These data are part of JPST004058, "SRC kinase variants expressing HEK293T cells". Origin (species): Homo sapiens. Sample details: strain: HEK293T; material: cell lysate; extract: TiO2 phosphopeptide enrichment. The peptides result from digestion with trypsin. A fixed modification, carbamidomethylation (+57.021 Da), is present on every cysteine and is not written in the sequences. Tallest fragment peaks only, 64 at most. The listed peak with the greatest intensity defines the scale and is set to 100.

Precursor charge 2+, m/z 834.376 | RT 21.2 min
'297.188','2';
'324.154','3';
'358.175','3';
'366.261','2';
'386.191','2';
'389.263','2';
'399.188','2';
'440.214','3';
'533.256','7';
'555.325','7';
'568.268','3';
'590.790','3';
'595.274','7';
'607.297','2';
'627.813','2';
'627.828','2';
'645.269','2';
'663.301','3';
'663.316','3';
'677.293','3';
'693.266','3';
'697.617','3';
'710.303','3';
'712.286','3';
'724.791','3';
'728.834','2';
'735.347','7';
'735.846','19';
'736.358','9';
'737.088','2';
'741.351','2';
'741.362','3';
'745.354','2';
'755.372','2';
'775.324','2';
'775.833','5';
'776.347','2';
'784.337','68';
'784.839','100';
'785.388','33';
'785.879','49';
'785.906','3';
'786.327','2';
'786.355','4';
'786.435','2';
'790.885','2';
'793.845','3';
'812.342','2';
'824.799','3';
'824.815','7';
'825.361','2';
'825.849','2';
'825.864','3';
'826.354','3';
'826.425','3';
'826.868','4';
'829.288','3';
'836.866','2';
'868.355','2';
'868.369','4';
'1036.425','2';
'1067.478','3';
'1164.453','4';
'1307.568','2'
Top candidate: SLDGAAAVDSADRS[Phospho]PR 70%; or other 30%
Precursor neutral mass: 1666.737 Da
Fragment matches: 595.274 y4, 710.303 y5, 868.369 y7, 693.266 y5-NH3, 627.813 y13-H3PO4++, 568.268 b7-H2O, 785.388 parent-H3PO4++, 825.361 parent-H2O++, 825.864 parent-NH3++